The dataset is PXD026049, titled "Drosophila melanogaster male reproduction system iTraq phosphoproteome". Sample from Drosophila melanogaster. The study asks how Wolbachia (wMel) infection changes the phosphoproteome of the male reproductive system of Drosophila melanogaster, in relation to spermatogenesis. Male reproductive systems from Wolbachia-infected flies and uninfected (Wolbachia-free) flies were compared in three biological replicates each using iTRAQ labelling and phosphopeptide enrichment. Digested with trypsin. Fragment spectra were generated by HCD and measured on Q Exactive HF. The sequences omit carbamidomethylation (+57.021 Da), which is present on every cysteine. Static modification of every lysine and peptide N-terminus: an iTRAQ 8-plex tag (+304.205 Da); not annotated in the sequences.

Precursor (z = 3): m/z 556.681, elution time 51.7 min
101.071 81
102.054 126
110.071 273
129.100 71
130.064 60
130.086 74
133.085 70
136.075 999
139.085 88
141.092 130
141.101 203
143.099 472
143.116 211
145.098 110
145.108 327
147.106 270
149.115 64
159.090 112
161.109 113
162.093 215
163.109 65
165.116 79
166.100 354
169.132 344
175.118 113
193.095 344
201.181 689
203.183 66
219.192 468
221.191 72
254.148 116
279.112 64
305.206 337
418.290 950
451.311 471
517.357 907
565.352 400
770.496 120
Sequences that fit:
* LVPVGYGINK (confidence 99%)
Modifications: only the fixed ones
Explained intensity: 43%
Bonds covered: 5 of 9
Source protein: Probable elongation factor 1-beta (eEF1beta, O96827)
Position in protein: 174-183
Precursor neutral mass: 1667.021 Da
Ion assignments: 451.311: y(1), 565.352: y(2), 418.290: b(1), 517.357: b(2), 770.496: b(5), 254.148: int PVG, 136.075: immonium Y, 305.206: tag ion